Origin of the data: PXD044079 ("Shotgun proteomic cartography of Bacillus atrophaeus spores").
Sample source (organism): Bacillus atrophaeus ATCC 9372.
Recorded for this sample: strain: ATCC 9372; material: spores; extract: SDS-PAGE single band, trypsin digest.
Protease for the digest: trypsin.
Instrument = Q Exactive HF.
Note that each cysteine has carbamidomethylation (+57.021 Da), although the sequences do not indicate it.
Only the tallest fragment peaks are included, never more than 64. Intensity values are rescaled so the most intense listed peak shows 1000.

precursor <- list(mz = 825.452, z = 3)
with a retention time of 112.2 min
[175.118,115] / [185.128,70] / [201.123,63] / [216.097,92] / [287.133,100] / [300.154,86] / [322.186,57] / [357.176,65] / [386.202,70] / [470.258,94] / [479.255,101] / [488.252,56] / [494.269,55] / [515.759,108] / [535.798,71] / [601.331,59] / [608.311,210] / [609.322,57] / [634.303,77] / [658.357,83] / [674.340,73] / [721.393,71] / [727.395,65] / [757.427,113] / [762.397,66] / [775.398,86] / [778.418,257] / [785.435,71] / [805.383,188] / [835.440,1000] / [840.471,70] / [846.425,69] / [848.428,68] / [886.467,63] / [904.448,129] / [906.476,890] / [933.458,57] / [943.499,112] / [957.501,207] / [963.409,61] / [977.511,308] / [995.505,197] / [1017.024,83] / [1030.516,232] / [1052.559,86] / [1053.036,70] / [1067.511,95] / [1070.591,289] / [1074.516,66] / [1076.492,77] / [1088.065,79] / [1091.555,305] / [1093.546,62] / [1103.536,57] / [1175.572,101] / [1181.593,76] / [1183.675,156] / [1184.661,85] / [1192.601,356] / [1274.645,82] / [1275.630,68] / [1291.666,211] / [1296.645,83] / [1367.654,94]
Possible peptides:
#1 VMKELGVEALIVTNAAGGINTAFR | 0.99
Modifications: none; Molecular formula: C109H184N30O33S; Explained intensity: 66%; Bonds covered: 19 of 23; Protein match: Purine nucleoside phosphorylase (BATR1942_10025, A0ABN3ZAJ5); Protein positions: 97-120; Organism: Bacillus atrophaeus; Precursor neutral mass: 2473.334 Da; Residues whose order the peaks leave open: V1-E4, T21-A22
Ions assigned: 175.118 (y1); 185.128 (internal AL); 201.123 (internal VT); 216.097 (internal TN); 287.133 (internal TNA); 300.154 (internal ELG); 322.186 (y2); 357.176 (internal GVEA); 386.202 (internal VTNA); 479.255 (b9++); 488.252 (b4); 494.269 (y4); 535.798 (b10++); 601.331 (b5); 608.311 (y5); 658.357 (b6); 721.393 (y6); 757.427 (b7); 778.418 (y7); 835.440 (y8); 886.467 (b8); 906.476 (y9); 957.501 (b9); 977.511 (y10); 1070.591 (b10); 1091.555 (y11); 1175.572 (y12-NH3); 1183.675 (b11); 1192.601 (y12); 1274.645 (y13-NH3); 1291.666 (y13)